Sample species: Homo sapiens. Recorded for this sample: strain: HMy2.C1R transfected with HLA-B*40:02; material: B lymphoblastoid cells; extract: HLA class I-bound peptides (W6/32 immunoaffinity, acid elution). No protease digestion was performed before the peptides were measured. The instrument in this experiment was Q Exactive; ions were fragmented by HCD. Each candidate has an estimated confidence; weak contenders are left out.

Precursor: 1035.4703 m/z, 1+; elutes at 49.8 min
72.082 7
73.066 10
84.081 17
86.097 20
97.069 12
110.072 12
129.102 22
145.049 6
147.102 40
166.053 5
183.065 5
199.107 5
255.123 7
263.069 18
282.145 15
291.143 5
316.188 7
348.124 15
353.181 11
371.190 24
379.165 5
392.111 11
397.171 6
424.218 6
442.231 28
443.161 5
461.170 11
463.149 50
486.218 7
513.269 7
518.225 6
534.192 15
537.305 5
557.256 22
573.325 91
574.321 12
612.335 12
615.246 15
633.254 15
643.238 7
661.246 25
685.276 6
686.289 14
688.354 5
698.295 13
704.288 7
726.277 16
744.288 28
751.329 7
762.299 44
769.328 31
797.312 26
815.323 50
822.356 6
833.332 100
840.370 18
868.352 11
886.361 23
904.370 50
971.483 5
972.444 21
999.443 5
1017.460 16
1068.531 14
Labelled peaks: 573.325 [y6]; 688.354 [y7 +D]; 348.124 [b3 +AEM(ox)]; 463.149 [b4 +D]; 661.246 [b6 +PT]; 762.299 [b7 +T]; 833.332 [b8 +A]; 904.370 [b9 +A]; 643.238 [b6-H2O]; 698.295 [b7-CH4SO]; 744.288 [b7-H2O]; 815.323 [b8-H2O]; 840.370 [b9-CH4SO]; 886.361 [b9-H2O]; 633.254 [a6]; 1017.460 [precursor-H2O]; 199.107 [internal PT]; 263.069 [internal M(ox)D]; 371.190 [internal PTTA]; 392.111 [internal EM(ox)D]; 442.231 [internal PTTAA]; 461.170 [internal M(ox)DPT]; 86.097 [immonium L/I]
Interpretation: AEM(ox)DPTTAAL
Probability correct: 0.99
Formula: C42H70N10O18S | Calculated mass: 1034.4590 Da | Share of listed intensity explained: 58% | Bond coverage: 6 of 9 | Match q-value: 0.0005 | Protein match: Histone acetyltransferase KAT8 (KAT8, Q9H7Z6) | Observed mass: 1034.463 Da | Stretches of unproven order: A1-M3, P5-T6